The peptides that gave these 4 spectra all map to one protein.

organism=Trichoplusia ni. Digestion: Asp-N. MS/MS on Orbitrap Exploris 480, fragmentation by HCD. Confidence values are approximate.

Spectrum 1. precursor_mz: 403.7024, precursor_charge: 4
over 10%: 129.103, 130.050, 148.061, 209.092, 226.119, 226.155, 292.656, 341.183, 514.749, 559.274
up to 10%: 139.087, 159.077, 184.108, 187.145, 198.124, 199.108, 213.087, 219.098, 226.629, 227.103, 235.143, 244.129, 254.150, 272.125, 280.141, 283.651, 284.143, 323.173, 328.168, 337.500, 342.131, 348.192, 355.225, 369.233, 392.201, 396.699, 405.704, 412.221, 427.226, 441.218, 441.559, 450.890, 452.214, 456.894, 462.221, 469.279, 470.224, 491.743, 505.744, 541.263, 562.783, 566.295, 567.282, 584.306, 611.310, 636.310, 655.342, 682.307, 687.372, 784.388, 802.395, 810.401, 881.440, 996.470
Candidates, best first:
* DKPKDPEDKPKDAE, secure
Ions assigned: 130.050 = y1-H2O, 148.061 = y1, 213.087 = int(DP), 219.098 = y2, 226.119 = b2-H2O, 226.155 = int(KP), 226.629 = b4-NH3 2+, 227.103 = b2-NH3, 235.143 = b4 2+, 244.129 = b2, 280.141 = y5 2+, 283.651 = b5-H2O 2+, 284.143 = b5-NH3 2+, 292.656 = b5 2+, 323.173 = b3-H2O, 341.183 = b3, 342.131 = int(DPE), 396.699 = b7-H2O 2+, 405.704 = b7 2+, 412.221 = int(PKDA), 456.894 = y12 3+, 462.221 = y4, 469.279 = b4, 470.224 = int(KDPE), 505.744 = y9-H2O 2+, 514.749 = y9 2+, 541.263 = y5-H2O, 559.274 = y5, 566.295 = b5-H2O, 567.282 = b5-NH3, 584.306 = b5, 636.310 = y11 2+, 682.307 = int(PKDPED), 687.372 = y6, 784.388 = y7-H2O, 802.395 = y7, 810.401 = b7

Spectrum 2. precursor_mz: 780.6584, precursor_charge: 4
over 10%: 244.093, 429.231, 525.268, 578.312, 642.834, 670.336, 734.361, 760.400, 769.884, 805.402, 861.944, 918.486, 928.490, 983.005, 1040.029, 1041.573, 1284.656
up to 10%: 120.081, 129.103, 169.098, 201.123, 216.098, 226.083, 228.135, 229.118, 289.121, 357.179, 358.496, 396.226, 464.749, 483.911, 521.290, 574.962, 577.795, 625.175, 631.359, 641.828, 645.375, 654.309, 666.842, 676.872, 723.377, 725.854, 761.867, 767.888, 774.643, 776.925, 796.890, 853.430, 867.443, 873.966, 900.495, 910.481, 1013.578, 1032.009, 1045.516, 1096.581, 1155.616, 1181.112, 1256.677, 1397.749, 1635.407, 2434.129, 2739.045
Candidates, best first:
* DFRVLEPALNELLAAQGQGSGRGPHARPY, secure
Ions assigned: 120.081 = imm. F, 169.098 = int(PA), 216.098 = int(NE-CO), 226.083 = int(NE-H2O), 228.135 = int(LN), 244.093 = int(NE), 357.179 = int(LNE), 396.226 = int(PALN), 429.231 = b7 2+, 464.749 = b8 2+, 521.290 = b9 2+, 525.268 = int(PALNE), 574.962 = y17 3+, 577.795 = y11 2+, 578.312 = b10 2+, 631.359 = b5, 641.828 = y12 2+, 642.834 = b11 2+, 670.336 = y13 2+, 725.854 = y14-NH3 2+, 734.361 = y14 2+, 760.400 = b6, 769.884 = y15 2+, 796.890 = y16-NH3 2+, 805.402 = y16 2+, 853.430 = y17-NH3 2+, 861.944 = y17 2+, 900.495 = a8, 910.481 = b8-H2O, 918.486 = y18 2+, 928.490 = b8, 983.005 = y19 2+, 1013.578 = a9, 1040.029 = y20 2+, 1041.573 = b9, 1096.581 = y21 2+, 1155.616 = b10, 1284.656 = b11, 1397.749 = b12

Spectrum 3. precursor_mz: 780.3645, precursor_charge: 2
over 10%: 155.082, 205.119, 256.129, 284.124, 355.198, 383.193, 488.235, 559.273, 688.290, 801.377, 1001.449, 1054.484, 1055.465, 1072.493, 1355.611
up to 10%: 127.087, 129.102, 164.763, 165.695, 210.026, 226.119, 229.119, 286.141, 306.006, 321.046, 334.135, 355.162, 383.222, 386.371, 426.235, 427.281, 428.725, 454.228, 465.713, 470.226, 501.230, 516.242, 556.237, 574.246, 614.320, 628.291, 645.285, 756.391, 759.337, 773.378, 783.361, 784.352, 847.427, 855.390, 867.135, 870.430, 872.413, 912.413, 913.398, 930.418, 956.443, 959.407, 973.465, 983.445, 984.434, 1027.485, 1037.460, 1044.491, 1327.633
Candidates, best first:
* DSNKENIEAAPGEVS, secure
Ions assigned: 127.087 = int(PG-CO), 155.082 = int(PG), 205.119 = y2, 226.119 = int(APG), 229.119 = int(EV), 284.124 = int(PGE), 286.141 = int(GEV), 355.162 = int(APGE), 383.193 = int(PGEV), 465.713 = b8 2+, 470.226 = y5-H2O, 488.235 = y5, 501.230 = b9 2+, 556.237 = b5-H2O, 559.273 = y6, 574.246 = b5, 688.290 = b6, 773.378 = a7, 783.361 = b7-H2O, 784.352 = b7-NH3, 801.377 = b7, 912.413 = b8-H2O, 913.398 = b8-NH3, 930.418 = b8, 973.465 = a9, 983.445 = b9-H2O, 984.434 = b9-NH3, 1001.449 = b9, 1044.491 = a10, 1054.484 = b10-H2O, 1055.465 = b10-NH3, 1072.493 = b10, 1355.611 = b13

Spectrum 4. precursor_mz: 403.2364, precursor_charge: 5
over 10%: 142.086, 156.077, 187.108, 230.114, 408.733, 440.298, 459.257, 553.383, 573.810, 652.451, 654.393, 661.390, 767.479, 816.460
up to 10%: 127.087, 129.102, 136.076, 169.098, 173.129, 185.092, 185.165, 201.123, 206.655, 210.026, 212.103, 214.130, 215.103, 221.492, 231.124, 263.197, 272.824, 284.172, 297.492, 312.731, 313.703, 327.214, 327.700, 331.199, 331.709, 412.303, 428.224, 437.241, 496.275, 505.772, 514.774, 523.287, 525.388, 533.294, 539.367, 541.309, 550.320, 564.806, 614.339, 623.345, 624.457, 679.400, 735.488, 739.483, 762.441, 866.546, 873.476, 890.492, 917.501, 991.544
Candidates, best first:
* DVGRLLIVTQTPARAHKH, secure
Ions assigned: 156.077 = y1, 169.098 = int(PA), 173.129 = int(VT-CO), 187.108 = a2, 201.123 = int(VT), 212.103 = int(TQ-H2O), 214.130 = int(GR), 215.103 = b2, 230.114 = int(TQ), 272.824 = y7 3+, 284.172 = y2, 327.214 = int(GRL), 327.700 = b6 2+, 408.733 = y7 2+, 428.224 = b4, 440.298 = int(GRLL), 459.257 = y8 2+, 514.774 = y9-NH3 2+, 523.287 = y9 2+, 533.294 = int(PARAH), 541.309 = b5, 564.806 = y10-H2O 2+, 573.810 = y10 2+, 614.339 = y11-H2O 2+, 623.345 = y11 2+, 654.393 = b6, 661.390 = int(PARAHK), 739.483 = a7, 767.479 = b7, 816.460 = y7, 866.546 = b8, 917.501 = y8

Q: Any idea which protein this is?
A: La-related protein 1-like (LOC113508673, A0A7E5X2W4).

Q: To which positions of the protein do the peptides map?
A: DSNKENIEAAPGEVS (61-75), DKPKDPEDKPKDAE (570-583), DVGRLLIVTQTPARAHKH (835-852), DFRVLEPALNELLAAQGQGSGRGPHARPY (1180-1208).

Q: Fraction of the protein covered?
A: They cover 76 of 1282 residues (6%).